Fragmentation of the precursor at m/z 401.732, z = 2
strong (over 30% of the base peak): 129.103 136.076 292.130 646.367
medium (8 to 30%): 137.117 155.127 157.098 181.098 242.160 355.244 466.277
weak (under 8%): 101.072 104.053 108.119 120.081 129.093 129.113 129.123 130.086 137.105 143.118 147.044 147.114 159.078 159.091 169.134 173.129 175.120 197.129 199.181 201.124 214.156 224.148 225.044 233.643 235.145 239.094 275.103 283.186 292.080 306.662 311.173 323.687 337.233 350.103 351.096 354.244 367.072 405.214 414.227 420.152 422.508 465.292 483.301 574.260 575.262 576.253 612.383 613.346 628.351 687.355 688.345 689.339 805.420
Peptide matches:
1) GVYQISK[Label:13C(6)15N(2)] (very high)
PTMs: a heavy SILAC label on K7; Chemical formula: C30[13C]6H59N7[15N]2O11; Calculated mass: 801.4476 Da; Matched intensity: 77%; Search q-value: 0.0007; From protein: Echinoderm microtubule-associated protein-like 4 (EML4, Q9HC35); Protein positions: 497-503; Protein's organism: Homo sapiens; Neutral mass: 801.449 Da; Residues the ladder does not order: G1-V2
Fragment ions:
  155.127 y1
  242.160 y2
  355.244 y3
  483.301 y4
  646.367 y5
  323.687 y5(2+)
  157.098 b2
  137.117 y1-H2O
  224.148 y2-H2O
  337.233 y3-H2O
  465.292 y4-H2O
  466.277 y4-NH3
  233.643 y4-NH3(2+)
  628.351 y5-H2O
  129.103 a2
  173.129 int. IS-CO
  201.124 int. IS
  292.130 int. YQ
  405.214 int. YQI
  101.072 imm. Q
  136.076 imm. Y

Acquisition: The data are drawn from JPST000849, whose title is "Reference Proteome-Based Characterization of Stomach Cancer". The biological material was derived from Homo sapiens. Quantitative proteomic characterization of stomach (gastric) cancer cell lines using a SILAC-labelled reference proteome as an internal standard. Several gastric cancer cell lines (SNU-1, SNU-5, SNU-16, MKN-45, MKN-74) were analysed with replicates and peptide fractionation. Sample details: strain: MKN-74; material: cells; health: stomach cancer; fraction: fraction 7. Proteins were cut into peptides with trypsin. Spectra were acquired by HCD fragmentation; the instrument was Q Exactive.